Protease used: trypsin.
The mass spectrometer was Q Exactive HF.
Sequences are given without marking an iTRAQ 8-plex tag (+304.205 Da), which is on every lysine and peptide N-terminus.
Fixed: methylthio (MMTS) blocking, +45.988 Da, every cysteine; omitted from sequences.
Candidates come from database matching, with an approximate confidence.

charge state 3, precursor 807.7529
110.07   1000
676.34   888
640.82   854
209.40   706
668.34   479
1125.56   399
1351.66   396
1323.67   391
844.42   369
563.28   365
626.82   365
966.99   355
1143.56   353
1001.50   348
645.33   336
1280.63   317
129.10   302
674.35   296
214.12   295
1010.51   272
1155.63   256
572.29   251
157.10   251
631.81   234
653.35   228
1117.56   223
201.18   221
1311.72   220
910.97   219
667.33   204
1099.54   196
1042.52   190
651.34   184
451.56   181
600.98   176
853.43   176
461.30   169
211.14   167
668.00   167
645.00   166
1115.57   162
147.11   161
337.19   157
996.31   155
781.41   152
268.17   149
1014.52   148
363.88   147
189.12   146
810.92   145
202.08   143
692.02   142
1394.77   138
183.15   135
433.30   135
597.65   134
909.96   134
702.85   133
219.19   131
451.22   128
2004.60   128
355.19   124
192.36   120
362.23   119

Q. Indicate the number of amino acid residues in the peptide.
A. 21 residues long.

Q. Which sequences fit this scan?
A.
  RSAEYMTHAPLGSLNSVGGVA	99%

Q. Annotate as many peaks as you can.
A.
- 110.07: Imm-H
- 129.10: VG-CO internal
- 157.10: VG internal
- 183.15: PL-CO internal
- 189.12: y2
- 202.08: NS internal
- 211.14: PL internal
- 214.12: VGG internal
- 268.17: PLG internal
- 355.19: PLGS internal
- 563.28: b7-H2O++
- 572.29: b7++
- 631.81: b8-H2O++
- 640.82: b8++
- 667.33: b9-H2O++
- 676.34: b9++
- 781.41: b11++
- 844.42: b13-H2O++
- 853.43: b13++
- 909.96: b14++
- 966.99: b15++
- 1001.50: b16-H2O++
- 1010.51: b16++
- 1014.52: a6
- 1042.52: b6
- 1115.57: a7
- 1125.56: b7-H2O
- 1143.56: b7
- 1280.63: b8
- 1323.67: a9
- 1351.66: b9